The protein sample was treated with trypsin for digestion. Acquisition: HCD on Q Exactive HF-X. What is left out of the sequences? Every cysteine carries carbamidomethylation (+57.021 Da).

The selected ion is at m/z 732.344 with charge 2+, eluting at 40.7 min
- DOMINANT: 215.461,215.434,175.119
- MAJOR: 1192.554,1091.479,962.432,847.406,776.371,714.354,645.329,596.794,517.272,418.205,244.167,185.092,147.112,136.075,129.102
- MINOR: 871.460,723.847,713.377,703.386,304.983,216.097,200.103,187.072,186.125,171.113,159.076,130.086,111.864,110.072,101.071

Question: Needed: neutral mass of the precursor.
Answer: 1462.673 Da, found by subtracting 1.00728 from the m/z and multiplying the difference by 2.

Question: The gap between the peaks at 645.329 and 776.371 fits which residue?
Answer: The observed gap, 131.042, agrees with the residue mass of methionine (M), 131.040.

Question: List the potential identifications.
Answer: LGTTEDAMQVQDR, probability 0.99

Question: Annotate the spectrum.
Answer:
ion	m/z
y1	175.12
y3	418.21
y4	517.27
y5	645.33
y6	776.37
y7	847.41
y8	962.43
y9	1091.48
b2	171.11
a3	244.17
immonium Q	101.07

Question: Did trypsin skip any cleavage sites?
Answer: No missed sites.